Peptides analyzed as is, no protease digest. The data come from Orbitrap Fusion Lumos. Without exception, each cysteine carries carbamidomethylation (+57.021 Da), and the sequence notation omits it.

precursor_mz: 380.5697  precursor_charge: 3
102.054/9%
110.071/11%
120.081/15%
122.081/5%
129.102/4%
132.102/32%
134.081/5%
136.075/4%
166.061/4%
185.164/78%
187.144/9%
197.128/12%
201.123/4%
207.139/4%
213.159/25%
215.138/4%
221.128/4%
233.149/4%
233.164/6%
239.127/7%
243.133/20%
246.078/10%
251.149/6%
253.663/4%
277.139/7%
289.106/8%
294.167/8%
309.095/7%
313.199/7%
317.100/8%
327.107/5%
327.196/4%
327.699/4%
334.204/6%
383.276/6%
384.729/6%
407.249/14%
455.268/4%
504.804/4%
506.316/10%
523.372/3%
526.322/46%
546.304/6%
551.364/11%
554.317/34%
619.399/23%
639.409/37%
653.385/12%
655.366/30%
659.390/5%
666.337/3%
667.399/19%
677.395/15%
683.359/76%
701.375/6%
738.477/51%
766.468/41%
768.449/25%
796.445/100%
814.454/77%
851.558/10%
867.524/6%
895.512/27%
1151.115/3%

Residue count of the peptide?
A total of 9 residues.

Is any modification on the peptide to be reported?
No, nothing to report.

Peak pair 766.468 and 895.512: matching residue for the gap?
The separation is 129.044, consistent with glutamate (E) at residue mass 129.043.

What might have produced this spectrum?
* VIHRFLELL [99%]

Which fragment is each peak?
102.054 -> Imm-E; 110.071 -> Imm-H; 120.081 -> Imm-F; 132.102 -> y1; 185.164 -> a2; 213.159 -> b2; 253.663 -> b4++; 327.196 -> b5++; 407.249 -> IHR internal; 455.268 -> y7-H2O++; 504.804 -> b8++; 506.316 -> b4; 546.304 -> RFLE internal; 554.317 -> IHRF internal; 653.385 -> b5; 738.477 -> a6; 766.468 -> b6; 895.512 -> b7

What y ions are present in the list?
y1.

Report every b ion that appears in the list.
b2, b4, b5, b6, b7 and b8.

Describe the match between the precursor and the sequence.
Theory gives m/z 380.5694; the error is then +0.9 ppm.